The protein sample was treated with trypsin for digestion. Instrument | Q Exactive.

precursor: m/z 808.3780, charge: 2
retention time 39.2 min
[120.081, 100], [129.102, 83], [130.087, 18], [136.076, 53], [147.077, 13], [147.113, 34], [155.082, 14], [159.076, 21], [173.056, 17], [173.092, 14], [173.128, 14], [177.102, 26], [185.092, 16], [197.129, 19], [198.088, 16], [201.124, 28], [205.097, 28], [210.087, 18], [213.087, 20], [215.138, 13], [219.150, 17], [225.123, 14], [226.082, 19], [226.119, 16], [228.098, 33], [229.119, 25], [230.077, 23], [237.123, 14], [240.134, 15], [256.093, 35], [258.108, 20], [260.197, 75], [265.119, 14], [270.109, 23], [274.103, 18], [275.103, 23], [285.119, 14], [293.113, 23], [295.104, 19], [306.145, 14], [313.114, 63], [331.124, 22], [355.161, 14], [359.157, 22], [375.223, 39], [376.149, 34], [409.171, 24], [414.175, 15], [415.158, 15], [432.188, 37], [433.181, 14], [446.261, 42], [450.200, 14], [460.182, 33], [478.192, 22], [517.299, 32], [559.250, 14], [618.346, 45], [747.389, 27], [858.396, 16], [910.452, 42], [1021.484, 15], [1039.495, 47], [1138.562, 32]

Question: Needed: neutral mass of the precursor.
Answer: 1614.741 Da, i.e. (m/z − 1.00728) × 2.

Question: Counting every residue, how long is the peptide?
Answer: The peptide is 15 residues long.

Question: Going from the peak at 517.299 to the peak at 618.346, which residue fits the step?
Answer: Difference 101.047, in line with threonine (T) (residue mass 101.048).

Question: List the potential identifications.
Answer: DGTGFVEYETAADLK (prob. 0.99)

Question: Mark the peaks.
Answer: 147.113 = y1, 260.197 = y2, 375.223 = y3, 446.261 = y4, 517.299 = y5, 618.346 = y6, 747.389 = y7, 910.452 = y8, 1039.495 = y9, 1138.562 = y10, 173.056 = b2, 274.103 = b3, 331.124 = b4, 478.192 = b5, 129.102 = y1-H2O, 130.087 = y1-NH3, 1021.484 = y9-H2O, 256.093 = b3-H2O, 313.114 = b4-H2O, 460.182 = b5-H2O, 559.250 = b6-H2O, 450.200 = a5, 155.082 = internal TA-H2O, 159.076 = internal GT, 173.092 = internal TA, 177.102 = internal GF-CO, 201.124 = internal VE-CO, 205.097 = internal GF, 229.119 = internal VE, 258.108 = internal AAD, 265.119 = internal EY-CO, 275.103 = internal EY-H2O, 293.113 = internal EY, 306.145 = internal TGF, 359.157 = internal TAAD, 120.081 = imm F, 136.076 = imm Y

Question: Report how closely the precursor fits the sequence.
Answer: The expected m/z is 808.3779, making the error +0.1 ppm.

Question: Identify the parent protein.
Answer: RRM domain-containing protein (CC77DRAFT_1057555, A0A177DZC4, Alternaria alternata), residues 139 to 153 (other genes whose proteins hold it: 1).

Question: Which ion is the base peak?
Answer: m/z 120.081 corresponds to imm F, i.e. the immonium ion of phenylalanine.

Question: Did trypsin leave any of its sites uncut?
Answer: Zero.